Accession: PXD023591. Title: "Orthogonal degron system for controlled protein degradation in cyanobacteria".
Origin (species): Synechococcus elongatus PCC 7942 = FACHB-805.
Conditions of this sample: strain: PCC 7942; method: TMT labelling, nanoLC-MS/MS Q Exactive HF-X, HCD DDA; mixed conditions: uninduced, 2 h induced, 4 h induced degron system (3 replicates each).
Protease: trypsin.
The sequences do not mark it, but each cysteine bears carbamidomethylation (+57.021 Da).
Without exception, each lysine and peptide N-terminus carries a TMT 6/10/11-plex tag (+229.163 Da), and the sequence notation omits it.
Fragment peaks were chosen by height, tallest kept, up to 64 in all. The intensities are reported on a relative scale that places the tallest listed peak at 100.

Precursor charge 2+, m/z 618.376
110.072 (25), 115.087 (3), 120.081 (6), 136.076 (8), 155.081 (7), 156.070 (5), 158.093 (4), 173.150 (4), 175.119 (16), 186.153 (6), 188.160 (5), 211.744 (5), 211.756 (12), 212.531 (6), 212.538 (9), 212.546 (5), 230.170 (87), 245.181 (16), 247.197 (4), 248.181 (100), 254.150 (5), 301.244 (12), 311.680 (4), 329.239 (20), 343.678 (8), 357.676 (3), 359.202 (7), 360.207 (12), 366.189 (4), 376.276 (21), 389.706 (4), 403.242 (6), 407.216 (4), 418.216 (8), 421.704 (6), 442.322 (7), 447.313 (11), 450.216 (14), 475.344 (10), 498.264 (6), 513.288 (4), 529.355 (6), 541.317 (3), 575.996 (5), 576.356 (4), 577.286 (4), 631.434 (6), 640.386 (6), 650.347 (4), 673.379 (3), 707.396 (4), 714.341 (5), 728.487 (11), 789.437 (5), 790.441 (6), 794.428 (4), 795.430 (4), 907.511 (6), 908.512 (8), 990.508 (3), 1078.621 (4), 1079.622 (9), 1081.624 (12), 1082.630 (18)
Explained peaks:
- whole tag, 230.170
- a1, 301.244
- b1, 329.239
- y1, 376.276
- b2, 442.322
- y2, 447.313
- b3, 529.355
- y3, 576.356
- y4, 707.396
- b5, 789.437
- y5, 794.428
- y6, 907.511
Best match: VLSMEAK (confidence 0.99)
Mods: only the fixed ones
Elemental formula: C49[13C]8H100N10[15N]2O15S
Matched intensity: 29%
Backbone bonds with an ion: 6 of 6
Source protein: Membrane-associated 30 kD protein-like (Synpcc7942_0794, Q31Q43)
Residues: 175-181
Residues the ladder does not order: none
Probably mixed in: EM[Oxidation]AHQGLLPGVVK/3 at m/z 618.36, with y2 475.344, b3 577.286, y4 631.434, b4 714.341, y5 728.487